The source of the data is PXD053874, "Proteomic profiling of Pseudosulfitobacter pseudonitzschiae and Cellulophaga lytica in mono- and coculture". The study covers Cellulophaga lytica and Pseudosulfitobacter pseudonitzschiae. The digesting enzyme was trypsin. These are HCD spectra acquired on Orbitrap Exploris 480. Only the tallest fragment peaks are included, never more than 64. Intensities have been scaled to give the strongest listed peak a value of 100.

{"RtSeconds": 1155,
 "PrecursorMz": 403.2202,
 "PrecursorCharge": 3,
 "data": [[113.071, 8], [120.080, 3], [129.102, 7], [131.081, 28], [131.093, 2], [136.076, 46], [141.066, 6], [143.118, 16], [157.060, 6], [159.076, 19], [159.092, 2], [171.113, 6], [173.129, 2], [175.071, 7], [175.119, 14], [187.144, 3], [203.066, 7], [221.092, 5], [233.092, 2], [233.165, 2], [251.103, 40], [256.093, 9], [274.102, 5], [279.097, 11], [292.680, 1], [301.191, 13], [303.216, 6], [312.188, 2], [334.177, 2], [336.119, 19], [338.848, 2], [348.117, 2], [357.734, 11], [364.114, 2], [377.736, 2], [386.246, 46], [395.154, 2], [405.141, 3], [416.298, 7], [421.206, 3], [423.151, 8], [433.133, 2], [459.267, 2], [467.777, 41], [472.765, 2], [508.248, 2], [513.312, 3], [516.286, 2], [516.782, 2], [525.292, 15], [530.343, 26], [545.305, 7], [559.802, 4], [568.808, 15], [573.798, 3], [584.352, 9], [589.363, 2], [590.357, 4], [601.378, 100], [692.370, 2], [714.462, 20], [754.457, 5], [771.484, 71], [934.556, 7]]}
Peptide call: ASDYGIANLKR - confident
Modified residues: none
Theoretical neutral mass: 1206.6357 Da
Precursor error: +2.6 ppm
Share of listed intensity explained: 89%
Cleavages seen: 10 of 10
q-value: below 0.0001
From protein: Zinc-dependent metalloprotease (Celly_0681, F0RBB3)
Stretches of unproven order: none
Peaks accounted for:
a2	131.08
imm. Y	136.08
b2-H2O	141.07
int. GI-CO	143.12
b2	159.08
int. GI	171.11
int. SD-CO	175.07
y1	175.12
int. SD	203.07
int. YG	221.09
int. DY-CO	251.10
b3-H2O	256.09
b3	274.10
int. DY	279.10
y5-NH3^2	292.68
y5^2	301.19
y2	303.22
y8^3	312.19
int. YGI	334.18
int. DYG	336.12
y6^2	357.73
y7-NH3^2	377.74
y7^2	386.25
y3	416.30
int. SDYG	423.15
y8-NH3^2	459.27
y8^2	467.78
y4-NH3	513.31
y9-H2O^2	516.29
y9-NH3^2	516.78
y9^2	525.29
y4	530.34
y10-H2O^2	559.80
y10^2	568.81
y5-NH3	584.35
y5	601.38
y6	714.46
y7-NH3	754.46
y7	771.48